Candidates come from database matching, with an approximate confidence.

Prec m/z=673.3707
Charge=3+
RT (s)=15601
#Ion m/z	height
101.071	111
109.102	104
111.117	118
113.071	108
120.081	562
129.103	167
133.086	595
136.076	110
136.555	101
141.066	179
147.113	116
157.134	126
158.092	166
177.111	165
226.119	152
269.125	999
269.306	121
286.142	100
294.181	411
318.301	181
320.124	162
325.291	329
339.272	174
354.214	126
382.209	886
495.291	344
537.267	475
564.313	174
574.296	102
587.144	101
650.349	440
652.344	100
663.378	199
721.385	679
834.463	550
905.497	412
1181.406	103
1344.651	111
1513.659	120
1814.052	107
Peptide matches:
* (carb)-PQILSVFGDIALAIGGEFK | 99%
Mods: carbamylation on the N-terminus
Calculated mass: 2017.0884 Da
Intensity explained: 65%
Bonds covered: 10 of 18
Taxon: Homo sapiens
Observed mass: 2017.090 Da
Annotated peaks: 147.113: y1 +K, 294.181: y2 +F, 537.267: y5 +GGE, 650.349: y6 +I, 721.385: y7 +A, 834.463: y8 +L, 141.066: b1 +(carb)-P, 269.125: b2 +Q, 382.209: b3 +I, 495.291: b4 +L, 129.103: y1-H2O, 564.313: b5-H2O, 663.378: b6-H2O, 113.071: a1, 354.214: a3, 286.142: int. GDI, 320.124: int. FGD, 101.071: imm. Q, 120.081: imm. F

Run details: The biological material was derived from Homo sapiens. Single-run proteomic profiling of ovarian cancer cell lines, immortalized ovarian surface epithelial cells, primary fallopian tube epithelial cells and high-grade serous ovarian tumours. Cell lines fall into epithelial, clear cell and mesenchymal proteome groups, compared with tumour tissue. Sample details: material: cell line; strain: TOV112DR. The peptides result from digestion with trypsin. The fragments were produced by HCD.